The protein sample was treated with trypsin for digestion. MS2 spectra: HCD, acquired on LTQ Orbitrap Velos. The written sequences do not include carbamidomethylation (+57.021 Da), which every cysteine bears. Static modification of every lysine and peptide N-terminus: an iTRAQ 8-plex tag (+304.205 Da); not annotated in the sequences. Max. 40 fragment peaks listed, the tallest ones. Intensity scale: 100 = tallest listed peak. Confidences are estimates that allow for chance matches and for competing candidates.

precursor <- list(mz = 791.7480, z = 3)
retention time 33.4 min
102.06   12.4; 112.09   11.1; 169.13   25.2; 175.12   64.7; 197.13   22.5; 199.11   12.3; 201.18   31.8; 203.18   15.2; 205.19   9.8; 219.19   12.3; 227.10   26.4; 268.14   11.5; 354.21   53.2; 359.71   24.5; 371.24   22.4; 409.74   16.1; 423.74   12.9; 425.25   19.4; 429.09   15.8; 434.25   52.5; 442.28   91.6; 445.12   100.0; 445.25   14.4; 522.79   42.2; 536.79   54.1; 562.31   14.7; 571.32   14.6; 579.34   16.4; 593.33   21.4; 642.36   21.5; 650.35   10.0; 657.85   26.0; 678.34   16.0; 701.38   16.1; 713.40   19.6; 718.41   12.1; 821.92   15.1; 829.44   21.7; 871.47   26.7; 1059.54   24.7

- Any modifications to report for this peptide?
  None.

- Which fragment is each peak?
  102.06 [imm(E)] | 112.09 [imm(R-NH3)] | 169.13 [int. PV-CO] | 175.12 [y1+] | 197.13 [int. PV] | 199.11 [int. PE-CO] | 227.10 [int. PE] | 354.21 [y3-NH3+] | 359.71 [b3++] | 371.24 [y3+] | 423.74 [b4++] | 425.25 [y4-NH3+] | 434.25 [b1+] | 442.28 [y4+] | 536.79 [b6++] | 562.31 [b2+] | 571.32 [y5+] | 593.33 [b7++] | 642.36 [y6+] | 657.85 [b8++] | 713.40 [y7+] | 718.41 [b3+] | 821.92 [b12-H2O++] | 829.44 [b4-NH3+] | 871.47 [y9+] | 1059.54 [y11+]

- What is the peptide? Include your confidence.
  EQRQPELESTGTAAEAPVR
Estimated confidence: near certain, 99%